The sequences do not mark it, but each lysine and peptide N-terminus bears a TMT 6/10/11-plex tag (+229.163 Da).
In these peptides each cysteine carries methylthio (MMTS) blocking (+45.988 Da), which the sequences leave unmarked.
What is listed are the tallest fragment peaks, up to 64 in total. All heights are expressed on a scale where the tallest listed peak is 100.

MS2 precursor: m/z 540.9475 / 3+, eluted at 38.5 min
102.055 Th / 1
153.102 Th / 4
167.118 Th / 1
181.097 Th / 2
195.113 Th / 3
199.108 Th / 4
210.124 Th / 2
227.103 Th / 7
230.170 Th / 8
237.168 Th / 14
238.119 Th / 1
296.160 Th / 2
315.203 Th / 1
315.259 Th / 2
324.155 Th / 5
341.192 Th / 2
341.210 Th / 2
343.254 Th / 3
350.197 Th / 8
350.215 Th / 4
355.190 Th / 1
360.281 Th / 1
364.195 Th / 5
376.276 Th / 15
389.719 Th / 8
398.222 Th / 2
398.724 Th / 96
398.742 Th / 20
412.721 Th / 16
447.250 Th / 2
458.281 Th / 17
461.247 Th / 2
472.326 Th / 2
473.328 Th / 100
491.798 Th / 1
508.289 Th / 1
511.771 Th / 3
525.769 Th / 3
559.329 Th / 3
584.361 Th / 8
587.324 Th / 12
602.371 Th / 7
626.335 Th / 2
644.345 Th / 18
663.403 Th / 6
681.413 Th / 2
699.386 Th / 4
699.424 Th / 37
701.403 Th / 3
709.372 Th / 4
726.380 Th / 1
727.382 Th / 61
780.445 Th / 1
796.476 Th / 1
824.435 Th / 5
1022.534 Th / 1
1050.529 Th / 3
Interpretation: LDEGT[+79.9663]PPEPK
P(correct): 99%
Modifications: phosphorylation on T5
Formula: C63[13C]8H116N13[15N]2O25P
Theoretical neutral mass: 1619.8213 Da
Mass error: -0.4 ppm
Bonds covered: 9 of 9
Order not shown by the fragments: none
Peaks accounted for:
376.28: y1 +K
473.33: y2 +P
237.17: y2^2+
602.37: y3 +E
699.42: y4 +P
350.22: y4^2+
796.48: y5 +P
398.74: y5^2+
343.25: b1 +L
458.28: b2 +D
587.32: b3 +E
644.35: b4 +G
584.36: y3-H2O
681.41: y4-H2O
341.21: y4-H2O^2+
626.34: b4-H2O
727.38: b5-H3PO4
824.44: b6-H3PO4
1050.53: b8-H3PO4
315.26: a1
559.33: a3
508.29: p-H3PO4^3+
167.12: internal PP-CO
195.11: internal PP
199.11: internal PE-CO
227.10: internal PE
324.16: internal PPE
102.06: Imm-E
230.17: tag ion

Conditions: Organism(s): Mus musculus. The study asks how the natural compound Corylin delays aging in mice, using proteome, phosphoproteome and lysine acetylome profiling of quadriceps, kidney and liver from male and female mice. Young, aged, and aged Corylin-treated mice are compared, with samples multiplexed by TMT 10-plex labeling alongside a pooled reference channel. These runs are the phosphoproteome part. Recorded for this sample: strain: C57BL/6J; material: quadriceps muscle; extract: TiO2 phosphopeptide enrichment (acetyl-lysine flow-through); sex: male; mixed groups: young, aged, aged + Corylin, pooled reference. Protease: trypsin. The data come from Orbitrap Fusion Lumos.